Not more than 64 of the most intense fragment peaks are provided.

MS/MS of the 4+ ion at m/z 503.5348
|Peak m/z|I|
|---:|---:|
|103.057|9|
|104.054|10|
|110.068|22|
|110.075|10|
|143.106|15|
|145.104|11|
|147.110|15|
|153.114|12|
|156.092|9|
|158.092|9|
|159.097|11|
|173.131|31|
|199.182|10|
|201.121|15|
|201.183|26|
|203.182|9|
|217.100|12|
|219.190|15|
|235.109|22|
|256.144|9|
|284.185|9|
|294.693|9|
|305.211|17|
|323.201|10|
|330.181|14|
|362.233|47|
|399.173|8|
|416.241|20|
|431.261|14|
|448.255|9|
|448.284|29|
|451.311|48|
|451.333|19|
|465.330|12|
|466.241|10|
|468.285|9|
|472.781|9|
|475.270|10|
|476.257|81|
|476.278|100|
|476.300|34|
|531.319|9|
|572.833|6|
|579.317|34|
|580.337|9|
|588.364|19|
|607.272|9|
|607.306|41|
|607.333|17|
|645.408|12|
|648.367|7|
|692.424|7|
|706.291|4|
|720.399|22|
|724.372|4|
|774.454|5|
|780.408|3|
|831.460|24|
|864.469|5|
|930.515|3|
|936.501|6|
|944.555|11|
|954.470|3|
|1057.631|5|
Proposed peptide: [iTRAQ8plex]-GNMLFSLIGEGHK[iTRAQ8plex]
Reliability: almost certain, 99%
Modified residues: an iTRAQ 8-plex tag on the N-terminus and an iTRAQ 8-plex tag on K13 | Chemical formula: C76[13C]14H147N23[15N]2O24S | Theoretical neutral mass: 2010.1182 Da | Backbone bonds with an ion: 12 of 12 | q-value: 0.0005 | Taxon: Felis catus | Residues the ladder does not order: none
Annotation: immonium M at 104.054 | SL internal at 201.121 | FS internal at 235.109 | y2^2 at 294.693 | tag ion at 305.211 | y3^2 at 323.201 | b1 at 362.233 | y5^2 at 416.241 | a2 at 448.284 | y1 at 451.311 | y6^2 at 472.781 | b2 at 476.278 | y8^2 at 572.833 | a3 at 579.317 | b3 at 607.306 | y3 at 645.408 | b4 at 720.399 | y4 at 774.454 | y5 at 831.460 | b6-18 at 936.501 | y6 at 944.555 | y7 at 1057.631

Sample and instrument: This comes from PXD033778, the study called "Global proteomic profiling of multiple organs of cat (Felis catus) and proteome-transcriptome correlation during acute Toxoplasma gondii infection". Species of origin: Felis catus. Experimental condition: time: 7 days post-infection. The proteins underwent trypsin digestion. The instrument in this experiment was TripleTOF 5600.